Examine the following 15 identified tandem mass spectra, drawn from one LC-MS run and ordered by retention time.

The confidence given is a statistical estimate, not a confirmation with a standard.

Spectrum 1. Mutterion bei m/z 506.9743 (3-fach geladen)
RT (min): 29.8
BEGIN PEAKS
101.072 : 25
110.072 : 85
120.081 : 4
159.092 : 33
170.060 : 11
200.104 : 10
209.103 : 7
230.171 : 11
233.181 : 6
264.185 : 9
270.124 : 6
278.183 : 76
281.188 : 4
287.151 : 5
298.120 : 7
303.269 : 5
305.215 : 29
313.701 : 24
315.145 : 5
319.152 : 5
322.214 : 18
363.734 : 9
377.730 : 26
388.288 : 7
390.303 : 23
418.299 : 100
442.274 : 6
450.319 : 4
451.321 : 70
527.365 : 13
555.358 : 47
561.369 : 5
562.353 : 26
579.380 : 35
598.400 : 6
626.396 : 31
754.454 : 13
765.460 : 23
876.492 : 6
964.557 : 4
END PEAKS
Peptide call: (+304.21)-IHAQWQK(+304.21)
Match confidence: confident, 99%
Alternative assignments: -
Chemical formula: C58[13C]14H113N15[15N]4O16
Monoisotopic mass: 1517.8964 Da
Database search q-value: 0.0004
Stretches of unproven order: none
Labelled peaks: 451.32: y1, 579.38: y2, 765.46: y3, 964.56: y5, 418.30: b1, 555.36: b2, 278.18: b2^2, 626.40: b3, 313.70: b3^2, 754.45: b4, 377.73: b4^2, 561.37: y2-H2O, 562.35: y2-NH3, 876.49: y4-NH3, 390.30: a1, 527.37: a2, 598.40: a3, 200.10: int. AQ, 209.10: int. HA, 287.15: int. QW-CO, 315.15: int. QW, 101.07: immonium Q, 110.07: immonium H, 159.09: immonium W, 305.22: cleaved tag

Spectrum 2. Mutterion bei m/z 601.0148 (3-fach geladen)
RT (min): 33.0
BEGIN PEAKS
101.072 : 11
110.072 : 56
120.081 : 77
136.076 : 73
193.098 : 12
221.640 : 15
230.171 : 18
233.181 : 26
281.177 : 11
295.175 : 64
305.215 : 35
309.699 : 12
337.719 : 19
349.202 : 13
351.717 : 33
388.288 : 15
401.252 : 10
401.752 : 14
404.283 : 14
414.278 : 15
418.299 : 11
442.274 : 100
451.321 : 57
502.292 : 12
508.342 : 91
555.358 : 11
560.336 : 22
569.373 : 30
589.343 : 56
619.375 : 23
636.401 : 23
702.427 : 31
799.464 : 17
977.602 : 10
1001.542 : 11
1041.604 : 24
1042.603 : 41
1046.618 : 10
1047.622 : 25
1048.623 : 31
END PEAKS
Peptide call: (+304.21)-HFLVSGGYQGK(+304.21)
Match confidence: confident, 99%
Alternative assignments: -
Chemical formula: C71[13C]14H131N17[15N]4O21
Monoisotopic mass: 1800.0179 Da
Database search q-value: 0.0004
Stretches of unproven order: S5-G7
Labelled peaks: 451.32: y1, 508.34: y2, 636.40: y3, 799.46: y4, 442.27: b1, 221.64: b1^2, 589.34: b2, 295.18: b2^2, 702.43: b3, 351.72: b3^2, 401.25: b4^2, 619.38: y3-NH3, 414.28: a1, 101.07: immonium Q, 110.07: immonium H, 120.08: immonium F, 136.08: immonium Y, 305.22: cleaved tag

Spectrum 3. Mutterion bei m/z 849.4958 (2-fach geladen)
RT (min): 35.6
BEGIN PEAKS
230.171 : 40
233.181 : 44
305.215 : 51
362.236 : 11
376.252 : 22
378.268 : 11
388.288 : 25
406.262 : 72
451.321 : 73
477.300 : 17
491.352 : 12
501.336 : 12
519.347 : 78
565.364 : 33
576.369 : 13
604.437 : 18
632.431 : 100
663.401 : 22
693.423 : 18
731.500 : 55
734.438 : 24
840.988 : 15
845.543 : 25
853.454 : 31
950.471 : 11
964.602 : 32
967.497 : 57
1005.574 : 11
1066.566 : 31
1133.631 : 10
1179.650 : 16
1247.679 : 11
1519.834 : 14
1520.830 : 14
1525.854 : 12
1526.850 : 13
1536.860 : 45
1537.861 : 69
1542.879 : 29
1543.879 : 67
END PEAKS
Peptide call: (+304.21)-TLLVNC(+57.02)QNK(+304.21)
Match confidence: confident, 99%
Alternative assignments: -
Chemical formula: C61[13C]14H130N16[15N]4O21S
Monoisotopic mass: 1696.9791 Da
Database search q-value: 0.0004
Stretches of unproven order: none
Labelled peaks: 451.32: y1, 565.36: y2, 693.42: y3, 853.45: y4, 967.50: y5, 1066.57: y6, 1179.65: y7, 406.26: b1, 519.35: b2, 632.43: b3, 731.50: b4, 845.54: b5, 1005.57: b6, 1133.63: b7, 1247.68: b8, 950.47: y5-NH3, 501.34: b2-H2O, 378.27: a1, 491.35: a2, 604.44: a3, 840.99: prec-NH3^2, 305.22: cleaved tag

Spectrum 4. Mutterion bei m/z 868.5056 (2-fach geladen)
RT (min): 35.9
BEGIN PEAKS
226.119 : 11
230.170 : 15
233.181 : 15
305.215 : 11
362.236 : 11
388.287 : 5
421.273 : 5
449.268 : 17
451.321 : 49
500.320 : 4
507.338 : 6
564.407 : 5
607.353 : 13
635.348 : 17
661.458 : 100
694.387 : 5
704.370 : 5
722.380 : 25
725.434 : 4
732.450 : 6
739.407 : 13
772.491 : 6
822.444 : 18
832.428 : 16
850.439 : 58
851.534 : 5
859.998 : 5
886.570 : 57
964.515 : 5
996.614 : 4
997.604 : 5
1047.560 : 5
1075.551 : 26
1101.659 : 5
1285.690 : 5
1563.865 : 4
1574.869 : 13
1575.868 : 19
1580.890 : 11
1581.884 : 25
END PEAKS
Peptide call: (+304.21)-GSWSQPQPLK(+304.21)
Match confidence: confident, 99%
Alternative assignments: -
Chemical formula: C67[13C]14H128N16[15N]4O21
Monoisotopic mass: 1734.9914 Da
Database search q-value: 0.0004
Stretches of unproven order: P6-Q7
Labelled peaks: 451.32: y1, 564.41: y2, 661.46: y3, 886.57: y5, 1101.66: y7, 362.24: b1, 449.27: b2, 635.35: b3, 722.38: b4, 850.44: b5, 1075.55: b7, 1285.69: b9, 772.49: y4-NH3, 997.60: y6-NH3, 704.37: b4-H2O, 832.43: b5-H2O, 421.27: a2, 607.35: a3, 694.39: a4, 822.44: a5, 1047.56: a7, 860.00: prec-NH3^2, 226.12: int. QP, 305.22: cleaved tag

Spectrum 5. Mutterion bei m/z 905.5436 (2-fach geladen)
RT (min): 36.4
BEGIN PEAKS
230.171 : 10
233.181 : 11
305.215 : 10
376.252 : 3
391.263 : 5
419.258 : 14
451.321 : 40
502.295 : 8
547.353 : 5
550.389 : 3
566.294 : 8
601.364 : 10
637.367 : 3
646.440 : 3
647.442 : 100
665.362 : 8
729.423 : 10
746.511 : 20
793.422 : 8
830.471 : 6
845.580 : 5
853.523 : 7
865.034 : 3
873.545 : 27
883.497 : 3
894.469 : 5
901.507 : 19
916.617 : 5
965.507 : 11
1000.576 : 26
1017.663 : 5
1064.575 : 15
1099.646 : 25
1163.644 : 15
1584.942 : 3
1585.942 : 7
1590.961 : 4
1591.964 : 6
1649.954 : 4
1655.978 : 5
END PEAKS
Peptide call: (+304.21)-NM(+15.99)VQTAVVPVK(+304.21)
Match confidence: confident, 99%
Alternative assignments: -
Chemical formula: C68[13C]14H142N16[15N]4O22S
Monoisotopic mass: 1809.0679 Da
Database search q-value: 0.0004
Stretches of unproven order: none
Labelled peaks: 451.32: y1, 550.39: y2, 647.44: y3, 746.51: y4, 845.58: y5, 916.62: y6, 1017.66: y7, 419.26: b1, 566.29: b2, 665.36: b3, 793.42: b4, 894.47: b5, 965.51: b6, 1064.58: b7, 1163.64: b8, 502.30: b2-CH4SO, 601.36: b3-CH4SO, 729.42: b4-CH4SO, 830.47: b5-CH4SO, 901.51: b6-CH4SO, 1000.58: b7-CH4SO, 1099.65: b8-CH4SO, 391.26: a1, 637.37: a3, 873.55: prec-CH4SO^2, 305.22: cleaved tag

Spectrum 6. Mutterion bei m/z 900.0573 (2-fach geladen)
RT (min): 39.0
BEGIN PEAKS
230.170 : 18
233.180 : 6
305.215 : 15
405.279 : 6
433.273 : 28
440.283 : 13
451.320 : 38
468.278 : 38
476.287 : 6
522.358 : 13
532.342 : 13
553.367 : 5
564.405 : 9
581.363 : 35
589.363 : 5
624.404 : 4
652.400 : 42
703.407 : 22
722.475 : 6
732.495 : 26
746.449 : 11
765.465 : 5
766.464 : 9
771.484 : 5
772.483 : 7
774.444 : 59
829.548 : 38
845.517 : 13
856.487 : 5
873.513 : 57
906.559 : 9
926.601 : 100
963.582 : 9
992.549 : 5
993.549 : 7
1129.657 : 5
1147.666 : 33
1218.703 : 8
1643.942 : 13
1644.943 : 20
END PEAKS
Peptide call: (+304.21)-QVGNAVPPPLAK(+304.21)
Match confidence: confident, 99%
Alternative assignments: -
Chemical formula: C70[13C]14H141N17[15N]4O21
Monoisotopic mass: 1798.0962 Da
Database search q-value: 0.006
Stretches of unproven order: P9-L10
Labelled peaks: 451.32: y1, 522.36: y2, 732.50: y4, 829.55: y5, 926.60: y6, 433.27: b1, 532.34: b2, 589.36: b3, 703.41: b4, 774.44: b5, 873.51: b6, 856.49: b6-NH3, 405.28: a1, 746.45: a5, 845.52: a6, 476.29: int. PPPLA, 305.22: cleaved tag
Probably mixed in: (+304.21)-YLAPSGPSGTLK(+304.21) (2+), giving 564.41: y2, 581.36: b2, 652.40: b3, 722.48: y4, 906.56: y6, 963.58: y7, 1147.67: y9, 1218.70: y10

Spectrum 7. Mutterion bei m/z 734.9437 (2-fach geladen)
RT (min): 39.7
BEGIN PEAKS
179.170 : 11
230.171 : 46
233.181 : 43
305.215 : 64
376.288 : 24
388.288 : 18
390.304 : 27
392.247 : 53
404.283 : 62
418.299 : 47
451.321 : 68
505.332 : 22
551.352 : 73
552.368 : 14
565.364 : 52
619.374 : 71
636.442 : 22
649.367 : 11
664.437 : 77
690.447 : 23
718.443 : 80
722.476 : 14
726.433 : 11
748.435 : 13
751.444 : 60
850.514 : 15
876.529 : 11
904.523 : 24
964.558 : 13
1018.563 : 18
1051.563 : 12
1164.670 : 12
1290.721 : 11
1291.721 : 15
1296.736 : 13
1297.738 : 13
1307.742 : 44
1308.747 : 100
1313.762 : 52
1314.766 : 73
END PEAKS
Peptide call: (+304.21)-SLNVWNK(+304.21)
Match confidence: confident, 99%
Alternative assignments: -
Chemical formula: C55[13C]14H111N13[15N]4O17
Monoisotopic mass: 1467.8695 Da
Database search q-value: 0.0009
Stretches of unproven order: none
Labelled peaks: 451.32: y1, 565.36: y2, 751.44: y3, 850.51: y4, 964.56: y5, 392.25: b1, 505.33: b2, 619.37: b3, 718.44: b4, 904.52: b5, 1018.56: b6, 690.45: a4, 876.53: a5, 726.43: prec-NH3^2, 305.22: cleaved tag

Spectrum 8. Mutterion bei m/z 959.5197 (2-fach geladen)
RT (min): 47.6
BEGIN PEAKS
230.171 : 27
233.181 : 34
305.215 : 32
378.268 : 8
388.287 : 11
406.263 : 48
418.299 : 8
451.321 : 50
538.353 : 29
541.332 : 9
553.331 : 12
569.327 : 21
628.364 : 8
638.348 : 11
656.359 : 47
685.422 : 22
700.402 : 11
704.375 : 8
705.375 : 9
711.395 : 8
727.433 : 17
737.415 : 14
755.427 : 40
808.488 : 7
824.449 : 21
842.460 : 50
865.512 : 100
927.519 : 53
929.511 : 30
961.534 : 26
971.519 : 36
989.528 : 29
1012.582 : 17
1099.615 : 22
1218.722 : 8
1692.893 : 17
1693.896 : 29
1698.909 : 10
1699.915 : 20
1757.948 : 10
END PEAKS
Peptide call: (+304.21)-TYSVSFPM(+15.99)FSK(+304.21)
Match confidence: confident, 99%
Alternative assignments: -
Chemical formula: C77[13C]14H138N14[15N]4O24S
Monoisotopic mass: 1917.0203 Da
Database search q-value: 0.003
Stretches of unproven order: P7-M8
Labelled peaks: 451.32: y1, 538.35: y2, 685.42: y3, 929.51: y5, 406.26: b1, 569.33: b2, 656.36: b3, 755.43: b4, 842.46: b5, 989.53: b6, 865.51: y5-CH4SO, 1012.58: y6-CH4SO, 1099.62: y7-CH4SO, 638.35: b3-H2O, 737.42: b4-H2O, 824.45: b5-H2O, 971.52: b6-H2O, 378.27: a1, 541.33: a2, 628.36: a3, 727.43: a4, 961.53: a6, 927.52: prec-CH4SO^2, 305.22: cleaved tag

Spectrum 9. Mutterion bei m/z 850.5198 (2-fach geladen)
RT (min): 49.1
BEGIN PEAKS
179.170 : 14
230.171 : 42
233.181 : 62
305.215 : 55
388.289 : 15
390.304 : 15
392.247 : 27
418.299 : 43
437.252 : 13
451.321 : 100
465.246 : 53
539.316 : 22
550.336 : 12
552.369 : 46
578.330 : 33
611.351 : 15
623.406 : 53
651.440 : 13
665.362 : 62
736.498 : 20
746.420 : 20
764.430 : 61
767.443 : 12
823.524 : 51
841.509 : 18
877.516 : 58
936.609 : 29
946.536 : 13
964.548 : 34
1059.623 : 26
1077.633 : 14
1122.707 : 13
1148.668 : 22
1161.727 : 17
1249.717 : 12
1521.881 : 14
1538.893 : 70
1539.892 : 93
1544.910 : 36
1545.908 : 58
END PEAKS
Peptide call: (+304.21)-C(+57.02)LSVISLATK(+304.21)
Match confidence: confident, 99%
Alternative assignments: -
Chemical formula: C63[13C]14H136N14[15N]4O21S
Monoisotopic mass: 1699.0199 Da
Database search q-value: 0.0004
Stretches of unproven order: none
Labelled peaks: 451.32: y1, 552.37: y2, 623.41: y3, 823.52: y5, 936.61: y6, 1122.71: y8, 465.25: b1, 578.33: b2, 665.36: b3, 764.43: b4, 877.52: b5, 964.55: b6, 1077.63: b7, 1148.67: b8, 1249.72: b9, 746.42: b4-H2O, 946.54: b6-H2O, 1059.62: b7-H2O, 437.25: a1, 550.34: a2, 841.51: prec-H2O^2, 305.22: cleaved tag

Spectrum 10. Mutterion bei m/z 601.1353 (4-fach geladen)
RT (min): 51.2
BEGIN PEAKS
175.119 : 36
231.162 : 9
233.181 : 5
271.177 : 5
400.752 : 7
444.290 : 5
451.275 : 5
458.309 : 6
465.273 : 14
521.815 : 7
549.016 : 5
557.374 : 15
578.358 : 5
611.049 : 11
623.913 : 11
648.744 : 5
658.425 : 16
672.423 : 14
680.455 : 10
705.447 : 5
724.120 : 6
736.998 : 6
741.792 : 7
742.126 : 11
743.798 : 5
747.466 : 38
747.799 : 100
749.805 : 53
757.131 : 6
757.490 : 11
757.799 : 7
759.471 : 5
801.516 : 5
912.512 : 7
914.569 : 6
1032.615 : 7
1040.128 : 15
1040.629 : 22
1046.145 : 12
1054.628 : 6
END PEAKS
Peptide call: (+304.21)-RIPEEILGK(+304.21)VSIAVLR
Match confidence: confident, 99%
Alternative assignments: -
Chemical formula: C97[13C]14H195N25[15N]4O28
Monoisotopic mass: 2400.5077 Da
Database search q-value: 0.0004
Stretches of unproven order: P3-E4, G8-K9
Labelled peaks: 175.12: y1, 458.31: y4, 658.43: y6, 757.49: y7, 623.91: y9^2, 680.46: y10^2, 737.00: y11^2, 801.52: y12^2, 914.57: y14^2, 231.16: b1^2, 400.75: b4^2, 465.27: b5^2, 521.82: b6^2, 578.36: b7^2, 549.02: b9^3, 611.05: b11^3, 648.74: b12^3, 672.42: b13^3, 705.45: b14^3, 271.18: y2-NH3, 557.37: b2-NH3, 912.51: b5-NH3

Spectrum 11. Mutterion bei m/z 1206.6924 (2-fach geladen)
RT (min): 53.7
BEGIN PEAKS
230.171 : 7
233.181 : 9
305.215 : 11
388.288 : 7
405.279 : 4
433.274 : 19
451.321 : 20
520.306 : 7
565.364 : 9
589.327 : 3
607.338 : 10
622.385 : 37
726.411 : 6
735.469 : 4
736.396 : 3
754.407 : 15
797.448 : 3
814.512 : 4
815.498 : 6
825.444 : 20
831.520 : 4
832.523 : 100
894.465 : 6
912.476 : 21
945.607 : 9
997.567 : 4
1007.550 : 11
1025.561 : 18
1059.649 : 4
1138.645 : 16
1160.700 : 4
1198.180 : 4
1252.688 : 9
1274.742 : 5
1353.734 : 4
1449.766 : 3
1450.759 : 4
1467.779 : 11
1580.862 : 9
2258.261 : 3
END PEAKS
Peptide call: (+304.21)-QSSFASLLNTNIPIGNK(+304.21)
Match confidence: confident, 99%
Alternative assignments: -
Chemical formula: C95[13C]14H180N24[15N]4O32
Monoisotopic mass: 2411.3670 Da
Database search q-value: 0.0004
Stretches of unproven order: none
Labelled peaks: 451.32: y1, 565.36: y2, 622.39: y3, 735.47: y4, 832.52: y5, 945.61: y6, 1059.65: y7, 1160.70: y8, 1274.74: y9, 433.27: b1, 520.31: b2, 607.34: b3, 754.41: b4, 825.44: b5, 912.48: b6, 1025.56: b7, 1138.65: b8, 1252.69: b9, 1353.73: b10, 1467.78: b11, 1580.86: b12, 815.50: y5-NH3, 589.33: b3-H2O, 736.40: b4-H2O, 894.47: b6-H2O, 1007.55: b7-H2O, 1449.77: b11-H2O, 1450.76: b11-NH3, 405.28: a1, 726.41: a4, 797.45: a5, 997.57: a7, 1198.18: prec-NH3^2, 305.22: cleaved tag

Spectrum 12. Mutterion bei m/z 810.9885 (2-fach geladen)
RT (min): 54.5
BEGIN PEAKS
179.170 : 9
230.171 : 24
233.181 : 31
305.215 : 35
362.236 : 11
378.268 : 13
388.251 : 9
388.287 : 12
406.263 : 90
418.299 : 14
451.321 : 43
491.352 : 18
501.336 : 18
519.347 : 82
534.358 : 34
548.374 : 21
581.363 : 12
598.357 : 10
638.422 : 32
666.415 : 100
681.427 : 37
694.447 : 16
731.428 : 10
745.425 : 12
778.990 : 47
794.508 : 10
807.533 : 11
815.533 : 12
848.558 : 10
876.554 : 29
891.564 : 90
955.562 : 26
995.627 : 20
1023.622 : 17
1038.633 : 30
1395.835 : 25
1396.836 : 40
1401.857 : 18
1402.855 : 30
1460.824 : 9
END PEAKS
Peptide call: (+304.21)-TIFPLFM(+15.99)K(+304.21)
Match confidence: confident, 99%
Alternative assignments: -
Chemical formula: C66[13C]14H127N11[15N]4O17S
Monoisotopic mass: 1619.9606 Da
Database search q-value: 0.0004
Stretches of unproven order: P4-L5
Labelled peaks: 451.32: y1, 598.36: y2, 745.43: y3, 955.56: y5, 406.26: b1, 519.35: b2, 666.42: b3, 876.55: b5, 1023.62: b6, 534.36: y2-CH4SO, 681.43: y3-CH4SO, 794.51: y4-CH4SO, 891.56: y5-CH4SO, 1038.63: y6-CH4SO, 501.34: b2-H2O, 378.27: a1, 491.35: a2, 638.42: a3, 848.56: a5, 995.63: a6, 778.99: prec-CH4SO^2, 305.22: cleaved tag

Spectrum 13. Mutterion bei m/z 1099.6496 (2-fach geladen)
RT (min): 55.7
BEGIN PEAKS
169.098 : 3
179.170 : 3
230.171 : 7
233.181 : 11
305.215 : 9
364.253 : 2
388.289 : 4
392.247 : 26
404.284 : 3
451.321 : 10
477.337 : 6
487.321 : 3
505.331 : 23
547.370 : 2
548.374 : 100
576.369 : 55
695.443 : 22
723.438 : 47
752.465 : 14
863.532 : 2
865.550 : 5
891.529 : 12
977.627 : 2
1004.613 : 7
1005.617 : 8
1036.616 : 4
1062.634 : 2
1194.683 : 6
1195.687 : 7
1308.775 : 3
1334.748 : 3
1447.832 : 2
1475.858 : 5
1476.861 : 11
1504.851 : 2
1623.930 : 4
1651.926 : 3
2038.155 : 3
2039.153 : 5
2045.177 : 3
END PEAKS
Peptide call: (+304.21)-SIAFPAIGTGNLGFPK(+304.21)
Match confidence: confident, 99%
Alternative assignments: -
Chemical formula: C91[13C]14H166N20[15N]4O26
Monoisotopic mass: 2197.2756 Da
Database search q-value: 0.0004
Stretches of unproven order: P5-A6, G8-T9, G10-N11
Labelled peaks: 451.32: y1, 548.37: y2, 695.44: y3, 752.47: y4, 865.55: y5, 1036.62: y7, 1194.68: y9, 1475.86: y12, 392.25: b1, 505.33: b2, 576.37: b3, 723.44: b4, 891.53: b6, 1004.61: b7, 487.32: b2-H2O, 364.25: a1, 477.34: a2, 863.53: a6, 169.10: int. PA, 305.22: cleaved tag, 1005.62: b7 iso1, 1195.69: y9 iso1

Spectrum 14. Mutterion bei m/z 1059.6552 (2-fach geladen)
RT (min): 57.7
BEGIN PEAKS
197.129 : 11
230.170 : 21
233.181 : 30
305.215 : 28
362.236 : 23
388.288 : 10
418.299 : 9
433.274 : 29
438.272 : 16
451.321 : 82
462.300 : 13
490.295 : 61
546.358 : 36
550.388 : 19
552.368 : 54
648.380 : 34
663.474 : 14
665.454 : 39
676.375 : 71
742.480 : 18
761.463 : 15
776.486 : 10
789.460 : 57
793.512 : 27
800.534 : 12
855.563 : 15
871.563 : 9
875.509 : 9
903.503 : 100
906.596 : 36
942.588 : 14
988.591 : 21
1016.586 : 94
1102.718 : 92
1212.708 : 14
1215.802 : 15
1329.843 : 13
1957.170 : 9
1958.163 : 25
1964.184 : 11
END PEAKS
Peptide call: (+304.21)-GQWINLPVLQLTK(+304.21)
Match confidence: confident, 99%
Alternative assignments: -
Chemical formula: C87[13C]14H166N20[15N]4O24
Monoisotopic mass: 2117.2858 Da
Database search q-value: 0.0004
Stretches of unproven order: P7-V8
Labelled peaks: 451.32: y1, 552.37: y2, 665.45: y3, 793.51: y4, 906.60: y5, 1102.72: y7, 1215.80: y8, 1329.84: y9, 362.24: b1, 490.30: b2, 676.38: b3, 789.46: b4, 903.50: b5, 1016.59: b6, 1212.71: b8, 776.49: y4-NH3, 462.30: a2, 648.38: a3, 761.46: a4, 875.51: a5, 988.59: a6, 197.13: int. PV, 438.27: int. INLP, 305.22: cleaved tag

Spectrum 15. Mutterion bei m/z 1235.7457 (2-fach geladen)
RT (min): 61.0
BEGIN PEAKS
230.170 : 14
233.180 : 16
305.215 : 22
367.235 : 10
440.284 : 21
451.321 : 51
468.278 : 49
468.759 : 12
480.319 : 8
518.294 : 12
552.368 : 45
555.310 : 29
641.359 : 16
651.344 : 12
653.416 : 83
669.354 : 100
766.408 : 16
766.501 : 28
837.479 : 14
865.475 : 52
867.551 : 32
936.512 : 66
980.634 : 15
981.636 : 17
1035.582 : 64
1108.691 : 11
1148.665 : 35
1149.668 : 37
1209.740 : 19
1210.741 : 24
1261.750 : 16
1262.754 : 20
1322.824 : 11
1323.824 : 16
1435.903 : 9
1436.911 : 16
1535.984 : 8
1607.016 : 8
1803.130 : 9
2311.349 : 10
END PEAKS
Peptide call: (+304.21)-YSNPVAVIITQLTITTK(+304.21)
Match confidence: confident, 99%
Alternative assignments: -
Chemical formula: C101[13C]14H194N22[15N]4O32
Monoisotopic mass: 2469.4704 Da
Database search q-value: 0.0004
Stretches of unproven order: none
Labelled peaks: 451.32: y1, 552.37: y2, 653.42: y3, 766.50: y4, 867.55: y5, 980.63: y6, 1108.69: y7, 1209.74: y8, 1322.82: y9, 1435.90: y10, 468.28: b1, 555.31: b2, 669.35: b3, 766.41: b4, 865.48: b5, 936.51: b6, 1035.58: b7, 1148.67: b8, 1261.75: b9, 651.34: b3-H2O, 440.28: a1, 641.36: a3, 837.48: a5, 367.24: int. PVAV, 480.32: int. PVAVI, 305.22: cleaved tag, 981.64: y6 iso1, 1149.67: b8 iso1, 1210.74: y8 iso1, 1262.75: b9 iso1, 1323.82: y9 iso1

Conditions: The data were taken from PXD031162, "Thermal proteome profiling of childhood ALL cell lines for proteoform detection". Taxonomy: Homo sapiens. Recorded for this sample: material: cells; health: childhood B cell precursor acute lymphoblastic leukemia; extract: soluble protein after heat treatment; fraction: 56. Digestion: trypsin. Instrument and fragmentation method: Q Exactive HF, HCD.